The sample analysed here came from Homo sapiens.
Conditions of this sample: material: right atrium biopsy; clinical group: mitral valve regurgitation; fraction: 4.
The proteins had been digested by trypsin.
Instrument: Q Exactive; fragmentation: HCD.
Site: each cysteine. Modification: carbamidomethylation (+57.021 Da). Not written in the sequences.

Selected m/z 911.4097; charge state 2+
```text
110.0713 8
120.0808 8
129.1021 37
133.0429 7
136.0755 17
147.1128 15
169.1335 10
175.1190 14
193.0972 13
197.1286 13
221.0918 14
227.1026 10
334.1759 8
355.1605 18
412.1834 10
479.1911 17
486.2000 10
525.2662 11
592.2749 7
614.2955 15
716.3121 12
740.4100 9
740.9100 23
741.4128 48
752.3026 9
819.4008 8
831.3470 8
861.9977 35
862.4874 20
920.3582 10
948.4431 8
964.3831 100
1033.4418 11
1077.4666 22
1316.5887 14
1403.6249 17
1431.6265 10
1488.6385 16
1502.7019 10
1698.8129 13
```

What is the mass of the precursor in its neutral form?
By the relation M = (m/z − 1.00728) × 2, M is 1820.805 Da.

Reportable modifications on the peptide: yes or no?
Negative.

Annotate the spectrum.
479.1911 y4, 592.2749 y5 +L, 752.3026 y6 +C, 964.3831 y8 +PD, 1077.4666 y9 +L, 1431.6265 y12 +PEQ, 716.3121 y12^2, 1488.6385 y13 +G, 221.0918 b2 +GY, 334.1759 b3 +L, 193.0972 a2, 355.1605 PEQ internal, 412.1834 GPEQ internal, 486.2000 LPDC internal, 614.2955 PDCLK internal, 133.0429 imm(C(cam)), 136.0755 imm(Y)

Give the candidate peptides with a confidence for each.
#1 GYLGPEQLPDCLKGCD (confidence 99%)

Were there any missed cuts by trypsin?
Missed cleavages: 1; C-terminal to K13.

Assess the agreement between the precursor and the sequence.
Since the calculated m/z is 911.4109, the error works out to -1.4 ppm.